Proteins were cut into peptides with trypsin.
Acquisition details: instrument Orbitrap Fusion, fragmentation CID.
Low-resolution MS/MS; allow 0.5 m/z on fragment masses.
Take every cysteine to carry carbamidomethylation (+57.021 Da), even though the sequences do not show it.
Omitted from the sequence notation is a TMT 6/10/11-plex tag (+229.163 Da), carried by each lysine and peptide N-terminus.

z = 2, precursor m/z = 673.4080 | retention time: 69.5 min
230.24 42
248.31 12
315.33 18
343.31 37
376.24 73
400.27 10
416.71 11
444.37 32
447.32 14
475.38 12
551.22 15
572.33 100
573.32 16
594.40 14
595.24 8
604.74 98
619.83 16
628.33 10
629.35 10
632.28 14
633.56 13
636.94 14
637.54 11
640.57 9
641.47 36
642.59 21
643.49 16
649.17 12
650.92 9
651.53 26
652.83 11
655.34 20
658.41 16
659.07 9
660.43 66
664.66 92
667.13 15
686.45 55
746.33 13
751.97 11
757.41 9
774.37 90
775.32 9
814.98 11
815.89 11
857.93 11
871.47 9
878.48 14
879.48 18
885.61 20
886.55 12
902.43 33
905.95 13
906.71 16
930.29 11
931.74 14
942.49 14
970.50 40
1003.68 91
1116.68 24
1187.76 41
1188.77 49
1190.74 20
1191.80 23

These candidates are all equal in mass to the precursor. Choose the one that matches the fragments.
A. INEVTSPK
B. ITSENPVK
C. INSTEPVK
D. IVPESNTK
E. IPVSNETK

Answer: B (ITSENPVK).

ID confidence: near certain, 99%
Peaks accounted for: 376.24 [y1] | 475.38 [y2] | 572.33 [y3] | 686.45 [y4] | 902.43 [y6] | 1003.68 [y7] | 343.31 [b1] | 444.37 [b2] | 660.43 [b4] | 774.37 [b5] | 871.47 [b6] | 970.50 [b7] | 757.41 [b5-NH3] | 315.33 [a1] | 664.66 [parent-H2O²⁺] | 573.32 [y3 M+1] | 775.32 [b5 M+1]